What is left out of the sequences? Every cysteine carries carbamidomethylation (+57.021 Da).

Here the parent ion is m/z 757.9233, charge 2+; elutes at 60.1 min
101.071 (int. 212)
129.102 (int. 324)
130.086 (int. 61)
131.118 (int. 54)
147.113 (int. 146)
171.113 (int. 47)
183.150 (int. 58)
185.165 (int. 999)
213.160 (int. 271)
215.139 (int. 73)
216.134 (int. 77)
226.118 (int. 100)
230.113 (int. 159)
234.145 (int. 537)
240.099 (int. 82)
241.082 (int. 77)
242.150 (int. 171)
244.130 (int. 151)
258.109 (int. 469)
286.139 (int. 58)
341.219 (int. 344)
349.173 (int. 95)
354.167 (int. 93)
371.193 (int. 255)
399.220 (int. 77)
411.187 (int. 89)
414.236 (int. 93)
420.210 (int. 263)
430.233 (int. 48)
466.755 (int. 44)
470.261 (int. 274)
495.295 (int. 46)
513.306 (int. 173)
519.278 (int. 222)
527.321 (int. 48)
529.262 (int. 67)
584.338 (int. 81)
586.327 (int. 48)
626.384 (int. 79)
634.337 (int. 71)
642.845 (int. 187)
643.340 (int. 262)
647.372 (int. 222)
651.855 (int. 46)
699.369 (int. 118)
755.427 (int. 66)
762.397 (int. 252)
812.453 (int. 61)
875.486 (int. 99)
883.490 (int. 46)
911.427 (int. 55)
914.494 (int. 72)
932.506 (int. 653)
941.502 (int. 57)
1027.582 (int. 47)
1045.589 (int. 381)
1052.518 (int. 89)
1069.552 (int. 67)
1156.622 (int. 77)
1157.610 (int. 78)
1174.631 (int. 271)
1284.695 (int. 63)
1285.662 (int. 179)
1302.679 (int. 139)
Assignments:
y1 +K 147.113
y2 +S 234.145
y3 +D 349.173
y4 +A 420.210
y5 +V 519.278
y6 +K 647.372
y7 +D 762.397
y8 +L 875.486
y9 +G 932.506
y9^2+ 466.755
y10 +L 1045.589
y11 +E 1174.631
y12 +Q 1302.679
y12^2+ 651.855
b2 +VI 213.160
b3 +Q 341.219
b4 +E 470.261
y1-H2O 129.102
y1-NH3 130.086
y2-H2O 216.134
y9-H2O 914.494
y10-H2O 1027.582
y11-H2O 1156.622
y11-NH3 1157.610
y12-NH3 1285.662
y12-H2O^2+ 642.845
y12-NH3^2+ 643.340
a2 185.165
internal LG 171.113
internal QE-CO 230.113
internal QE-H2O 240.099
internal IQ 242.150
internal DK 244.130
internal QE 258.109
internal GLD 286.139
internal IQE 371.193
internal GLDK 414.236
imm(Q) 101.071
Assignment: VIQELGLDKVADSK (99%)
Mods: none
Calculated mass: 1513.8352 Da
Matched intensity: 81%
Bond coverage: 12 of 13
Observed mass: 1513.832 Da
Order taken from the database: V1-I2

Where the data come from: organism=Homo sapiens. Proteolytic enzyme: trypsin. MS2 fragmentation method: HCD.